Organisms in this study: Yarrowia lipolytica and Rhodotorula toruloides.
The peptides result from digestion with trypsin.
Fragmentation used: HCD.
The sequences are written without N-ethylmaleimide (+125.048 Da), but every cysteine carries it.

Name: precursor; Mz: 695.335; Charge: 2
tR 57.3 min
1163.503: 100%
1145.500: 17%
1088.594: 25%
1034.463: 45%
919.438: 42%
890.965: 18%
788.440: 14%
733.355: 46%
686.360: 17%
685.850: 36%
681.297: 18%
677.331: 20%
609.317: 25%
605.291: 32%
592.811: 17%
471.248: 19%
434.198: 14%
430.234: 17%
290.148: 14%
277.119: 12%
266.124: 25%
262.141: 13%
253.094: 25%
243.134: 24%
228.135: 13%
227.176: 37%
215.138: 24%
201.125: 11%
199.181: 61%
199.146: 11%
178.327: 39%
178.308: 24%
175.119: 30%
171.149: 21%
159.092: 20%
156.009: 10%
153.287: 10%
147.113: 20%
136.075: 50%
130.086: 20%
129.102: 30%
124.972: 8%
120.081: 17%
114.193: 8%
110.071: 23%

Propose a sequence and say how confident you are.
LLEDWQTDVDR
Chance of being right: 99%

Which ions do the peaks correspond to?
159.092 immonium W, 175.119 y1, 199.181 a2, 215.138 internal LE-CO, 227.176 b2, 243.134 internal LE, 290.148 y2, 471.248 b4, 605.291 y5, 733.355 y6, 919.438 y7, 1034.463 y8, 1145.500 y9-H2O, 1163.503 y9